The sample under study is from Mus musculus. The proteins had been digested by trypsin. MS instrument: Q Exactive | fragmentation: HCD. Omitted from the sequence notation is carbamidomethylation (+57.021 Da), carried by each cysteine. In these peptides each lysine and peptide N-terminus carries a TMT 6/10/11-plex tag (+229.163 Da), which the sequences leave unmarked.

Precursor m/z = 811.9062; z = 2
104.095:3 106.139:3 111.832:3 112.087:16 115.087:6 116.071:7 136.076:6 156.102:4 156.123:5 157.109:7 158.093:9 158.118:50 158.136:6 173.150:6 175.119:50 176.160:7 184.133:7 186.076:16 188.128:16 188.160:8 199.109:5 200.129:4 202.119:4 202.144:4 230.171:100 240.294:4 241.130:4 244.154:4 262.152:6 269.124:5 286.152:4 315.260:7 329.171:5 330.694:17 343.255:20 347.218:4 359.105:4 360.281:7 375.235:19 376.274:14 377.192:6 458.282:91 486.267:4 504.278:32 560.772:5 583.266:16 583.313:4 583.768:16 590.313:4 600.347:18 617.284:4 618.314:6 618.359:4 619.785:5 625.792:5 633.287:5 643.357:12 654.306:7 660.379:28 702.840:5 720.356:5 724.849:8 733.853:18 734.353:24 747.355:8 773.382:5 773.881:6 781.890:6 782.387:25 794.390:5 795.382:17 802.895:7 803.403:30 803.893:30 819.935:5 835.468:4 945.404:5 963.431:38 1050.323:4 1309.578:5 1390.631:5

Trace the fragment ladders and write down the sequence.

Precursor m/z = 811.9062, charge = 2+, neutral mass = 1621.798 Da.

y ions in order from the C-terminus, measured from water plus a proton (19.018):
y1 175.119: +156.101 = R
y2 262.152: +87.033 = S
y3 375.235: +113.083 = L/I
y4 504.278: +129.043 = E
y5 660.379: +156.101 = R
Final y -> MH+: 962.43 = a gap of unknown composition

b series (read from the N-terminus; start 1.007, a proton):
b1 343.255: +342.248 = L/I with the terminal +229.16
b2 458.282: +115.027 = D
b3 618.314: +160.032 = C(+57.02)
b4 747.355: +129.041 = E
b6 963.431: +216.076 = a gap (could be D + T, or E + S, in either order)

Result: LDCE<gap 216.076>RELSR, incomplete where a mass is shown. L is written for L/I.

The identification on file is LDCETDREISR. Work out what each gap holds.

- TD: calculated 216.075, observed 216.076
Total: 1621.793 Da calculated, 1621.798 Da from the precursor.

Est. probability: 99%
Fragment annotation:
  112.09 immonium R-NH3
  157.11 y1-H2O
  158.09 y1-NH3
  175.12 y1
  230.17 cleaved tag
  262.15 y2
  286.15 int(RE)
  315.26 a1
  330.69 y5²⁺
  343.26 b1
  375.24 y3
  458.28 b2
  486.27 y4-H2O
  504.28 y4
  583.27 y9²⁺
  583.77 y9²⁺ iso1
  590.31 a3
  618.31 b3
  643.36 y5-NH3
  660.38 y5
  724.85 b10²⁺
  747.36 b4
  802.90 p-H2O²⁺
  963.43 b6